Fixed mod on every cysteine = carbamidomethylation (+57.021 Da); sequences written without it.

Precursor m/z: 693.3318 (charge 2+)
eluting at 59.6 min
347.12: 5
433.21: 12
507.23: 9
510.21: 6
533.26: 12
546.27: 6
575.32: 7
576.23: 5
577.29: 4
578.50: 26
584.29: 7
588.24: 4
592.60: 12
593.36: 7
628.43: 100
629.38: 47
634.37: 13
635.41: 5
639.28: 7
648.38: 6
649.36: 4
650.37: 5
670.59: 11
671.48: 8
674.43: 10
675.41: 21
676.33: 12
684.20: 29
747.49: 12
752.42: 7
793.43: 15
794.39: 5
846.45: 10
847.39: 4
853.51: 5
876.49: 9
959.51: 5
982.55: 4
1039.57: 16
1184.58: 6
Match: AFQYELTEEQK (confident, 99%)
Mods: none
Error: -1.5 ppm
Share of listed intensity explained: 29%
Bonds covered: 7 of 10
Organism: Thermaerobacillus caldiproteolyticus
Peptide ends: one end was not made by the enzyme
Order taken from the database: A1-F2, E9-K11
Matched peaks:
347.12: 5 (b3)
433.21: 12 (?)
507.23: 9 (?)
510.21: 6 (b4)
533.26: 12 (y4)
546.27: 6 (?)
575.32: 7 (y9-H2O(2+))
576.23: 5 (?)
577.29: 4 (?)
578.50: 26 (?)
584.29: 7 (y9(2+))
588.24: 4 (?)
592.60: 12 (?)
593.36: 7 (?)
628.43: 100 (?)
629.38: 47 (?)
634.37: 13 (y5)
635.41: 5 (y5+i)
639.28: 7 (b5)
648.38: 6 (?)
649.36: 4 (?)
650.37: 5 (?)
670.59: 11 (?)
671.48: 8 (?)
674.43: 10 (?)
675.41: 21 (?)
676.33: 12 (?)
684.20: 29 (precursor-H2O(2+))
747.49: 12 (y6)
752.42: 7 (b6)
793.43: 15 (?)
794.39: 5 (?)
846.45: 10 (?)
847.39: 4 (?)
853.51: 5 (b7)
876.49: 9 (y7)
959.51: 5 (?)
982.55: 4 (b8)
1039.57: 16 (y8)
1184.58: 6 (?)

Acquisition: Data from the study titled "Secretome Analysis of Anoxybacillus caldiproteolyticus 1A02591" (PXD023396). The sample originates from Thermaerobacillus caldiproteolyticus. Sample conditions: strain: 1A02591; material: culture supernatant (secretome); medium: casein medium (0.3% casein, 0.2% yeast extract, artificial seawater, pH 7.5); time: 12 h growth at 55°C; extract: TCA/acetone precipitated proteins, trypsin digest; genome: JAEILW000000000. The proteins were cleaved with trypsin. Setup: LTQ Orbitrap Elite, CID. Fragment masses are of low resolution, good to about 0.5 m/z.